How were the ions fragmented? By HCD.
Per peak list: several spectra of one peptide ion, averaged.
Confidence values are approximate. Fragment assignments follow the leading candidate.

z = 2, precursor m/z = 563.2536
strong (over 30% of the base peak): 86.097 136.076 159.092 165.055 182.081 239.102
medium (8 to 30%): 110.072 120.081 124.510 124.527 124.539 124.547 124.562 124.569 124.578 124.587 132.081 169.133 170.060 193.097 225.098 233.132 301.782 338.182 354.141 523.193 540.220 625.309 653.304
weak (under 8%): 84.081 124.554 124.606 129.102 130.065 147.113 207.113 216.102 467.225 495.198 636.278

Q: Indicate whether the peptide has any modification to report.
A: No, nothing to report.

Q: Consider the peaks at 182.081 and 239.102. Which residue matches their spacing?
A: Observed 57.021, residue mass 57.021, matched to glycine (G).

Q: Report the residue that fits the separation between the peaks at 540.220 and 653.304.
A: The interval measures 113.084 and matches leucine or isoleucine (L/I), residue mass 113.084.

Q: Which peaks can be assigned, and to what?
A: y1 182.081; y2 239.102; b4 540.220; b5 653.304; a5 625.309; internal SH 225.098; internal SHI 338.182; internal ESH 354.141; internal ESHI 467.225; imm(L/I) 86.097; imm(H) 110.072; imm(Y) 136.076; imm(W) 159.092

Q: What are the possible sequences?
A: {"WESHIYAGY": "99%"}

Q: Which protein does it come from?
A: Biotin carboxylase (accC, P24182), residues 367 to 375.

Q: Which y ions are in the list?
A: y1 and y2.

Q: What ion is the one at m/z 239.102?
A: m/z 239.102 is due to y2, that is, the last 2 residues (GY), charge 1+.